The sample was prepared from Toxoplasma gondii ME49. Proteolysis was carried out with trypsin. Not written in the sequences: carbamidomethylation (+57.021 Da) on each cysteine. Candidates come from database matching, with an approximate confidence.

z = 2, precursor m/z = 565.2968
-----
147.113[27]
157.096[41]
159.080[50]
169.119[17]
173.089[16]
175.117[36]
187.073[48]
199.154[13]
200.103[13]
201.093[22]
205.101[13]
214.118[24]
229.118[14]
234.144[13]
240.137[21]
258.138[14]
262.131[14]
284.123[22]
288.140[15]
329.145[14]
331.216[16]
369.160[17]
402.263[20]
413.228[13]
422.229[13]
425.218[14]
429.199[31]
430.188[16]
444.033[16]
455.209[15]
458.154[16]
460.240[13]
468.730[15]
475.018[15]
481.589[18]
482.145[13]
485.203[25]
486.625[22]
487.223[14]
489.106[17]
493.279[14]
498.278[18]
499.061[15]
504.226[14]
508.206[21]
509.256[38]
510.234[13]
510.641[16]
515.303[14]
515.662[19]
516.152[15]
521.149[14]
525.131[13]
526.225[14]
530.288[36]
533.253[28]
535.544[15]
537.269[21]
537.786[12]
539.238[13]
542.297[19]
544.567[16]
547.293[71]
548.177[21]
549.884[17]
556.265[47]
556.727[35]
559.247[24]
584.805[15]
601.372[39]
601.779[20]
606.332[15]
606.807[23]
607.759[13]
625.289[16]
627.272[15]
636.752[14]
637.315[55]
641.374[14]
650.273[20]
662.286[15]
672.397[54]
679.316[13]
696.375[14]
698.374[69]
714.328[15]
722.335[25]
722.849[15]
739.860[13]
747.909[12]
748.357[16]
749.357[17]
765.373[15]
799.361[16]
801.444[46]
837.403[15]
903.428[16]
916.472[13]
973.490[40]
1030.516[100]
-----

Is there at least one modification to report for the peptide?
No modifications to list.

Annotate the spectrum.
147.113 is y1, 157.096 is b2, 214.118 is b3, 329.145 is b4, 601.372 is y6, 672.397 is y7, 799.361 is b9, 801.444 is y8, 916.472 is y9, 973.490 is y10, 1030.516 is y11

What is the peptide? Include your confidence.
VGGDEAAQAALK, probability 0.99

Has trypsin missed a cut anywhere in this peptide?
None were missed.

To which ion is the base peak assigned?
At m/z 1030.516 the ion is y11, which denotes the last 11 residues (GGDEAAQAALK), charge 1+.